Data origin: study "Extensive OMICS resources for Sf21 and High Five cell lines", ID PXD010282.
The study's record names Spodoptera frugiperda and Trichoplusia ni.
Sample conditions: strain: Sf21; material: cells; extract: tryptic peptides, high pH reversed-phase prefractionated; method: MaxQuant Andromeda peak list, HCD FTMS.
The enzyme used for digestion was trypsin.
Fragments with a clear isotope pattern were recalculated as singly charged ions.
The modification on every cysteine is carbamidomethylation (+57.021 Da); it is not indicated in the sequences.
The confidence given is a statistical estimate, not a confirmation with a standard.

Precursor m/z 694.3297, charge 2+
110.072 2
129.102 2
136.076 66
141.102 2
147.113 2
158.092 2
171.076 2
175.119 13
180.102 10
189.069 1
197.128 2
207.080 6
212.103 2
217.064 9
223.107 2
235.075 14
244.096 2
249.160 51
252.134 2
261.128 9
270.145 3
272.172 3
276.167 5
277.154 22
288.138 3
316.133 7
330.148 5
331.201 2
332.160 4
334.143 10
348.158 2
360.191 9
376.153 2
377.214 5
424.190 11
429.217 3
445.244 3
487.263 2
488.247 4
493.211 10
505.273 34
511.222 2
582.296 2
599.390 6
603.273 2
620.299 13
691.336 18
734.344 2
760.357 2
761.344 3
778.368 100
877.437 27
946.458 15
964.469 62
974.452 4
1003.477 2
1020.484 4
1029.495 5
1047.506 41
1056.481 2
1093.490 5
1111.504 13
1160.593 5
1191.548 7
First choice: YLM(ox)SVSADQTTR 0.99
Molecular formula: C57H94N16O22S
Theoretical neutral mass: 1386.6449 Da
Precursor error: -0.1 ppm
Matched intensity: 87%
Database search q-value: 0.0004
Fragment matches: imm. Y 136.076; y_1-NH3 158.092; y_1 175.119; int(M(ox)S-CO) 207.080; int(M(ox)S-H2O) 217.064; int(M(ox)S) 235.075; a_2 249.160; int(LM(ox)) 261.128; y_2 276.167; b_2 277.154; int(M(ox)SV-H2O) 316.133; int(LM(ox)S-H2O) 330.148; int(M(ox)SV) 334.143; int(LM(ox)S) 348.158; y_3-NH3 360.191; y_3 377.214; b_3 424.190; y_4-H2O 487.263; y_4-NH3 488.247; b_4-H2O 493.211; y_4 505.273; b_4 511.222; y_5-NH3 603.273; y_5 620.299; y_6 691.336; y_7-H2O 760.357; y_7-NH3 761.344; y_7 778.368; y_8 877.437; y_9-H2O 946.458; y_9 964.469; y_10-CH4SO 1047.506; y_10-H2O 1093.490; y_10 1111.504; y_11-CH4SO 1160.593